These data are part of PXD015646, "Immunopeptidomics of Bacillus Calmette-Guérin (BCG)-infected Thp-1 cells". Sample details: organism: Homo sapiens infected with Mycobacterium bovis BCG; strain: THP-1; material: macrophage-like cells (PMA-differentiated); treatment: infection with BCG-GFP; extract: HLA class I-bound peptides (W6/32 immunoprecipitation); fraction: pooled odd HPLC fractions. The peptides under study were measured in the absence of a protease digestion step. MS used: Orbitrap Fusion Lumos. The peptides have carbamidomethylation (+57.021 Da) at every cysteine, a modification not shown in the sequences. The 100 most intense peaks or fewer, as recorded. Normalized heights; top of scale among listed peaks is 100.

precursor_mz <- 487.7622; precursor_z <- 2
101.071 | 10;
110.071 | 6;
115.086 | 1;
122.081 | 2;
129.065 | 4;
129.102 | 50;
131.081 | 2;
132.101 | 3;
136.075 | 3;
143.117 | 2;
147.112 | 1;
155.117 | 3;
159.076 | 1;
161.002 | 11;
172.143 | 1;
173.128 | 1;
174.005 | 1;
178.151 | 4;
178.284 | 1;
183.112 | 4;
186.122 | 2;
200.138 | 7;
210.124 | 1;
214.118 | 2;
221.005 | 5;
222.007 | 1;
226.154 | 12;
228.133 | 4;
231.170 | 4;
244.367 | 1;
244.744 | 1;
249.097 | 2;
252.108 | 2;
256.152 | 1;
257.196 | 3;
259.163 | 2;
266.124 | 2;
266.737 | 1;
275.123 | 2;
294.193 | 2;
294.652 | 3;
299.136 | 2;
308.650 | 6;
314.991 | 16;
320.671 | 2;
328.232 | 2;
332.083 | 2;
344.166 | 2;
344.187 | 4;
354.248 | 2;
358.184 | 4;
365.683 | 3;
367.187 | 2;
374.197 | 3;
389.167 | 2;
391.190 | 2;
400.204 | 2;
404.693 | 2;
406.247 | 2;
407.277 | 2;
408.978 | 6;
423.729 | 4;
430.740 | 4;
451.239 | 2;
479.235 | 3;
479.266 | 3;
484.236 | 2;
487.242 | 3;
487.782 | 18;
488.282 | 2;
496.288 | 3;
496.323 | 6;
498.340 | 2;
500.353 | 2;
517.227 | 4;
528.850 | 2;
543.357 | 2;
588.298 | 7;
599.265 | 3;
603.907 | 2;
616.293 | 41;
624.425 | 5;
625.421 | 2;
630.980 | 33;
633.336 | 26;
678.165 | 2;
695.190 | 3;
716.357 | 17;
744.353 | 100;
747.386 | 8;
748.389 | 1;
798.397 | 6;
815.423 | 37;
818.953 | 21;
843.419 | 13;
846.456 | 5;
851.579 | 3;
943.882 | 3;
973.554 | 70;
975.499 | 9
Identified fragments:
- 744.353: b7
- 616.293: b6
- 815.423: a8
- 716.357: a7
- 843.419: b8
- 101.071: a2
- 747.386: y6
- 588.298: a6
- 200.138: a3
- 308.650: b6^2+
- 110.071: Imm-H
- 846.456: y7
- 423.729: y7^2+
- 231.170: y2
- 228.133: b3
- 517.227: int(NHHQ)
- 129.065: b2
- 496.288: y4
- 599.265: b6-NH3
- 374.197: y6^2+
- 132.101: y1
- 479.235: b5
- 365.683: y6-NH3^2+
- 389.167: int(NHH)
- 451.239: a5
- 748.389: y6 iso1
- 210.124: b3-H2O
Putative peptide: GAVNHHQVL (prob. 0.99)
Molecular formula: C42H67N15O12
Calculated mass: 973.5094 Da
Mass error: +0.5 ppm